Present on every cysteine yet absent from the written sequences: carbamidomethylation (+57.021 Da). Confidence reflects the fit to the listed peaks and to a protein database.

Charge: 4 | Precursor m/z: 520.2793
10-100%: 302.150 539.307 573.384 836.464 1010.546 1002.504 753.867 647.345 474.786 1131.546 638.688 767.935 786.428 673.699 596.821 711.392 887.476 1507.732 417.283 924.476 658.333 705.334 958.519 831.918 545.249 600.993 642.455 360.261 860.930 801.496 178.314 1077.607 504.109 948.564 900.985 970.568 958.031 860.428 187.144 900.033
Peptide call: TIKGRLDFEDTKLHEIY, probability 0.99
Calculated monoisotopic mass: 2077.0844 Da
Cleavages seen: 15 of 16
From protein: Protocadherin gamma-C3 (PCDHGC3, Q9UN70)
Residues the ladder does not order: T1-I2
Peaks accounted for: 187.144 [a2]; 360.261 [c3]; 417.283 [c4]; 474.786 [c8++]; 539.307 [c9++]; 545.249 [z4]; 573.384 [c5]; 596.821 [c10++]; 600.993 [c15+++]; 638.688 [c16+++]; 647.345 [c11++]; 658.333 [z5]; 705.334 [y11++]; 711.392 [c12++]; 753.867 [z12++]; 767.935 [c13++]; 786.428 [z6]; 801.496 [c7]; 831.918 [z13++]; 836.464 [c14++]; 860.428 [z14++]; 860.930 [z14++ isotope]; 887.476 [z7]; 900.985 [c15++]; 924.476 [z15++]; 948.564 [c8]; 1002.504 [z8]; 1077.607 [c9]; 1131.546 [z9]; 1507.732 [z12+H]

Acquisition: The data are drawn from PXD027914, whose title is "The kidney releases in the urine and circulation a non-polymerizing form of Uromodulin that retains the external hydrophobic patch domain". In terms of species, the sample is from Homo sapiens. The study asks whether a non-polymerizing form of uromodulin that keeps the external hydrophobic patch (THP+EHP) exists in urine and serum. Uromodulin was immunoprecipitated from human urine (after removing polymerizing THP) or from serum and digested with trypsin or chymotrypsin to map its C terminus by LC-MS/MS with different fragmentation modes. Sample details: method: Orbitrap Fusion Lumos, chymotrypsin digest, EThcD. Proteolytic enzyme: chymotrypsin. Spectra were acquired by EThcD fragmentation.